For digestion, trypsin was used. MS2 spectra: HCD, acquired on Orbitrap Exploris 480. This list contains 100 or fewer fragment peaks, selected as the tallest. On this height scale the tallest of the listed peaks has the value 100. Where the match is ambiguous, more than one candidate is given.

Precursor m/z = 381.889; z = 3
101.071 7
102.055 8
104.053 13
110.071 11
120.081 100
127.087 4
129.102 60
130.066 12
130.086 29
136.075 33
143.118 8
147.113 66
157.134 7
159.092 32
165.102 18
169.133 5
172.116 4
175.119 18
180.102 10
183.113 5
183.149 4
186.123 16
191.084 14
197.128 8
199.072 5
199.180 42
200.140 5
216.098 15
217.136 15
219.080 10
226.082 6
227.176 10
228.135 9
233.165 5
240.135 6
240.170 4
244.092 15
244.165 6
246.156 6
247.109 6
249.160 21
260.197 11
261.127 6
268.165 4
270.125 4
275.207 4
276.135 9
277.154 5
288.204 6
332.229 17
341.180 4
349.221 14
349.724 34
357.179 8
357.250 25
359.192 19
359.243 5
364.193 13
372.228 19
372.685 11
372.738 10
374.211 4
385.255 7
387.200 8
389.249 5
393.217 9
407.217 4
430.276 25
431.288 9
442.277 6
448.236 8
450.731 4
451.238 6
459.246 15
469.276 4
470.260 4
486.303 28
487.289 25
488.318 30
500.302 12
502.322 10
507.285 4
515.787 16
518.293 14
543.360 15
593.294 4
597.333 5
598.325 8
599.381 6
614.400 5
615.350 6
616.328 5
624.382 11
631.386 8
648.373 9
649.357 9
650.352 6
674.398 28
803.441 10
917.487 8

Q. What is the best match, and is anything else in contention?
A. LLNEWGVGKK
ID confidence: 0.99
Alternatives: nothing close

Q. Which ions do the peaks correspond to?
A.
- 102.055: immonium E
- 129.102: y1-H2O
- 130.086: y1-NH3
- 147.113: y1
- 159.092: immonium W
- 199.180: a2
- 227.176: b2
- 275.207: y2
- 332.229: y3
- 357.179: internal LNE
- 393.217: y7-H2O++
- 450.731: y8-NH3++
- 459.246: y8++
- 470.260: b4
- 488.318: y5
- 515.787: y9++
- 674.398: y6
- 803.441: y7
- 917.487: y8

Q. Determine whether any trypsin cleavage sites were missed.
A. It contains 1, located after K9.

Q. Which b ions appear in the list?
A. b2 and b4.

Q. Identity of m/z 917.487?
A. The m/z 917.487 peak is y8, meaning the last 8 residues (NEWGVGKK), charge 1+.